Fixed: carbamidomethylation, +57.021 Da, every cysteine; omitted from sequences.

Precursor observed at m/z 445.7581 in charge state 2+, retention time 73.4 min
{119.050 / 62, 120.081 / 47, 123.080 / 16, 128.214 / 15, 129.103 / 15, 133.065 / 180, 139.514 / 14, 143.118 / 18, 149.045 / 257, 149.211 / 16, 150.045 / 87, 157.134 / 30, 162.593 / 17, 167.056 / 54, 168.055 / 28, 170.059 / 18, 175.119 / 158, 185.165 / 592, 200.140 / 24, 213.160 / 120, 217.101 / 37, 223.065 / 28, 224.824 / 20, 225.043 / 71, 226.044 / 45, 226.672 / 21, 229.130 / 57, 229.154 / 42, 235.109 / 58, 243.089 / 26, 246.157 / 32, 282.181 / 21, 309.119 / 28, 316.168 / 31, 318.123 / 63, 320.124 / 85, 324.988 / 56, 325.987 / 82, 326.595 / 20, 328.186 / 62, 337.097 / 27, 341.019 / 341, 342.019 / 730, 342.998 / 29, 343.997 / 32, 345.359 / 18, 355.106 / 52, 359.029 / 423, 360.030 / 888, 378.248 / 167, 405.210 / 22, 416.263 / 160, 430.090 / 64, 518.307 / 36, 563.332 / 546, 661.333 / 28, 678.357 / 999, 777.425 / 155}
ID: LVDFGIAR [high]
Modifications: none | Calculated monoisotopic mass: 889.5022 Da | Error: -0.6 ppm | Bond coverage: 6 of 7 | From protein: Serine/threonine-protein kinase PknD (pknD, P9WI79) | Neutral mass: 889.502 Da | Peptide ends: one end was not made by the enzyme
Peak identities: {"y1+": 175.119, "y2+": 246.157, "y4+": 416.263, "y5+": 563.332, "y6+": 678.357, "y7+": 777.425, "b2+": 213.160, "b3+": 328.186, "y2-NH3+": 229.130, "y6-NH3+": 661.333, "a2+": 185.165, "DFG internal": 320.124, "F immonium": 120.081}

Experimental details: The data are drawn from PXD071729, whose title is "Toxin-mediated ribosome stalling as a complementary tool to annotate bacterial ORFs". Species sampled: Mycobacterium tuberculosis H37Rv. Enzyme used for proteolysis: trypsin. Instrument of acquisition: Orbitrap Eclipse.